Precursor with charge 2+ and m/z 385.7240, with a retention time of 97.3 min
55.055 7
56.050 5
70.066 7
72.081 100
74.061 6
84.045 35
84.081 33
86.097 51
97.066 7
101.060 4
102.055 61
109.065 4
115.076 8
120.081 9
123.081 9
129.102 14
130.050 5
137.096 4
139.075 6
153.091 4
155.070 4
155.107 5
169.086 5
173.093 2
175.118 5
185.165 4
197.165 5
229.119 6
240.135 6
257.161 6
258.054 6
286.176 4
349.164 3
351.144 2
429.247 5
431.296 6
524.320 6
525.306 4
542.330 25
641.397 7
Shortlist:
1. VELANPK [0.70]
Measured neutral mass: 769.433 Da
Peak labels:
m/z 429.247: y_4
m/z 542.330: y_5
m/z 229.119: b_2
m/z 129.102: y_1-H2O
m/z 525.306: y_5-NH3
m/z 70.066: immonium P
m/z 72.081: immonium V
m/z 84.045: immonium E-H2O
m/z 84.081: immonium K-NH3
m/z 86.097: immonium L/I
m/z 102.055: immonium E

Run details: The sample was sourced from Mus musculus. Recorded for this sample: material: whole brain lysate immunoprecipitate; treatment: anti-Gαo IP, GTPγS; dose: 100 µM nucleotide; extract: gel plug in-gel tryptic digest. enzyme=trypsin. MS/MS on Q Exactive Plus, fragmentation by HCD.